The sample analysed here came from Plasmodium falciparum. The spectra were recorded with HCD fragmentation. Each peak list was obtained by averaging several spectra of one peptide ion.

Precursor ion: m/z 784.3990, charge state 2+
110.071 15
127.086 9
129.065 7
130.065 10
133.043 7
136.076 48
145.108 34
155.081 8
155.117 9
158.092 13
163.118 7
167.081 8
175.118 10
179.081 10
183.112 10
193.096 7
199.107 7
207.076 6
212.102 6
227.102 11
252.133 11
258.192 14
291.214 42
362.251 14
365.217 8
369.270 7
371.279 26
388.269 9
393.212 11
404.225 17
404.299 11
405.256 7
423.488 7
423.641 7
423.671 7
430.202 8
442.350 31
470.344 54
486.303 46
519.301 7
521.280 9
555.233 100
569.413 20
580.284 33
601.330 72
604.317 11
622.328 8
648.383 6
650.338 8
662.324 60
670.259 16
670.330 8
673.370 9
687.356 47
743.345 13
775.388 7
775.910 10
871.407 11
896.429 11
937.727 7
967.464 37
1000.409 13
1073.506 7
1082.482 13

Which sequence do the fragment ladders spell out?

Precursor m/z = 784.3990, charge = 2+, neutral mass = 1566.783 Da.

The y series goes from the C-terminus, and its starting value is water plus a proton (19.018):
y1 175.118: +156.100 = R
y? 555.233: +380.115 = residues left unassigned
y? 670.259: +115.026 = D
y? 896.429: +226.170 = a mass that would fit L/I + L/I
y? 967.464: +71.035 = A
y? 1082.482: +115.018 = D
Gap from the last y ion to MH+: 485.31 = residues left unassigned

b series (read from the N-terminus; start 1.007, a proton):
b1 258.192: +257.185 = L/I with the terminal +144.10
b2 371.279: +113.087 = L/I
b3 486.303: +115.024 = D
b4 601.330: +115.027 = D

Combined: [+144.1021]-LLDDA(226.170 Da)D(380.115 Da)R. These steps give only the mass of each gap. Mass does not tell L from I, so L stands for either.

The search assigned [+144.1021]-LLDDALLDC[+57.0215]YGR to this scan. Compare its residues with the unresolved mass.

226.170: LL, 226.168 by calculation
380.115: C[+57.0215]YG, 380.115 by calculation
The peptide's calculated mass is 1566.783 Da.

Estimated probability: 99%
Matched peaks:
175.118 y(1)
555.233 y(4)
670.259 y(5)
896.429 y(7)
967.464 y(8)
1082.482 y(9)
258.192 b(1)
371.279 b(2)
486.303 b(3)
601.330 b(4)
158.092 y(1)-NH3
775.388 precursor-H2O 2+
133.043 imm(C(cam))
136.076 imm(Y)
145.108 cleaved tag